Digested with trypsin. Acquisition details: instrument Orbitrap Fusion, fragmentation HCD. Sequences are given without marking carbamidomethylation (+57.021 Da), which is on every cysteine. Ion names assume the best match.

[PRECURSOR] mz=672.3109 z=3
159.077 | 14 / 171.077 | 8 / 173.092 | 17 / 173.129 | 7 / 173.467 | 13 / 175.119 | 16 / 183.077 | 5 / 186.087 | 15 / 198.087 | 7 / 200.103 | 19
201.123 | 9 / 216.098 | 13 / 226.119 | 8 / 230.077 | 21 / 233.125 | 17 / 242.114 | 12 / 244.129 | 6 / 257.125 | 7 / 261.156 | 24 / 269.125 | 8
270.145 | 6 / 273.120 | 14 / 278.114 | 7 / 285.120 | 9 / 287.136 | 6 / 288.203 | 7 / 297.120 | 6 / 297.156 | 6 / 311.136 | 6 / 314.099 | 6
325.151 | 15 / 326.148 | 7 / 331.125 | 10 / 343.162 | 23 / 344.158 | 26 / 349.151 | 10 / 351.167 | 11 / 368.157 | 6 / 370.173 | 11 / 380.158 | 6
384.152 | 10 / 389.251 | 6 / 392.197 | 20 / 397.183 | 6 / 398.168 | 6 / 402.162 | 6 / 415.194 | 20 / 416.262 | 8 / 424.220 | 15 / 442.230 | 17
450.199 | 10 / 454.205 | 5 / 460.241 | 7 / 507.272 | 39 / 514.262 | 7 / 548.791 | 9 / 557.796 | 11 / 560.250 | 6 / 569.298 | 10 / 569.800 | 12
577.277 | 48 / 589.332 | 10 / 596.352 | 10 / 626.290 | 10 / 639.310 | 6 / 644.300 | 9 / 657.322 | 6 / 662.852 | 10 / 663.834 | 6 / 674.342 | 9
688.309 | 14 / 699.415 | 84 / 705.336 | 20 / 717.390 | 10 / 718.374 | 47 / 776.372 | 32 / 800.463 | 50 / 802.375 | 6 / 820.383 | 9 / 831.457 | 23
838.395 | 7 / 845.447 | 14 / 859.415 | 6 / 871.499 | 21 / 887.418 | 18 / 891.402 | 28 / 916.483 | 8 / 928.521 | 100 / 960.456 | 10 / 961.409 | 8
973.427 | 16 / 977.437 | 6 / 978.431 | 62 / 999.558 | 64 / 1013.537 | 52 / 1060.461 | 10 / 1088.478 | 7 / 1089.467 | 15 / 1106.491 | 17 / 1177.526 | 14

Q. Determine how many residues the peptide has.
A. Residues: 20.

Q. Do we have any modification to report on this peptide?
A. None to report.

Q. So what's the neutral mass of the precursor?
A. Neutral mass = 3 × (m/z − 1.00728) = 2013.911 Da.

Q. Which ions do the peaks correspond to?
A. 261.156 y2 +NK, 392.197 y3 +M, 577.277 y5 +GQ, 705.336 y6 +Q, 776.372 y7 +A, 891.402 y8 +D, 978.431 y9 +S, 1106.491 y10 +Q, 1177.526 y11 +A, 173.092 b2 +AT, 460.241 b5 +STV, 838.395 b9, 244.129 y2-NH3, 560.250 y5-NH3, 688.309 y6-NH3, 961.409 y9-NH3, 1088.478 y10-H2O, 1089.467 y10-NH3, 242.114 b3-H2O, 343.162 b4-H2O, 442.230 b5-H2O, 657.322 b8-H2O, 820.383 b9-H2O, 198.087 int(TGG-H2O), 216.098 int(TGG), 257.125 int(AQG), 269.125 int(AQS-H2O), 278.114 int(GGY), 287.136 int(AQS), 331.125 int(QSD), 349.151 int(GGYA), 402.162 int(AQSD), 450.199 int(YAQS)

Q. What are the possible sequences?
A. ATSTVTGGYAQSDAQGQMNK
Confidence in the match: 99%

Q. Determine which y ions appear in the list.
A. y2, y3, y5, y6, y7, y8, y9, y10 and y11.